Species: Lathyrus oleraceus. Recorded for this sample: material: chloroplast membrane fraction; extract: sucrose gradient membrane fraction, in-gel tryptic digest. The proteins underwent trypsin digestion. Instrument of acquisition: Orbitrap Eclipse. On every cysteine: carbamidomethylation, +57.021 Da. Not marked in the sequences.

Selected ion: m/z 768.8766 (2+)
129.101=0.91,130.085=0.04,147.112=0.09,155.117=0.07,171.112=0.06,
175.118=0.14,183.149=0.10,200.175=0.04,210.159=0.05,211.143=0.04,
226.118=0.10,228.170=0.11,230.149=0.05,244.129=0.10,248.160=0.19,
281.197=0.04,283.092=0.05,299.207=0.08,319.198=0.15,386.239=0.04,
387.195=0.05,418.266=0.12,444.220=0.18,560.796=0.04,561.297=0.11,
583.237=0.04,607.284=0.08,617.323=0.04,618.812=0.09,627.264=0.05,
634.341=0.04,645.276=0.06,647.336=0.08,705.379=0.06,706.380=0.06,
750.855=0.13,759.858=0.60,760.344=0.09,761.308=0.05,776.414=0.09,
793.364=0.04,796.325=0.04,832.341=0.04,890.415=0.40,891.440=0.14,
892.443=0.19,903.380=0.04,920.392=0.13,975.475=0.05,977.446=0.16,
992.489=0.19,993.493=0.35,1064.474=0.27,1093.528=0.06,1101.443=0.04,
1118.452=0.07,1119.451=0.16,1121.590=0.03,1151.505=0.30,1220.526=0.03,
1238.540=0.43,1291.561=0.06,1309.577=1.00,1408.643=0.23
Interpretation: KVASSSSPWYGPDR (99%)
Mods: none
Formula: C68H101N19O22
Matched intensity: 44%
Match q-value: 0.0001
Species: Pisum sativum
Observed mass: 1535.739 Da
Stretches of unproven order: P12-D13
Interpreted peaks:
internal VA	171.112
y1	175.118
a2	200.175
b2-H2O	210.159
b2-NH3	211.143
b2	228.170
b3-H2O	281.197
b3	299.207
b4	386.239
y3	387.195
y4	444.220
y5	607.284
b7	647.336
y6	793.364
y7	890.415
y8	977.446
y9	1064.474
b10	1093.528
y10	1151.505
y11-H2O	1220.526
y11	1238.540
y12-H2O	1291.561
y12	1309.577
y13	1408.643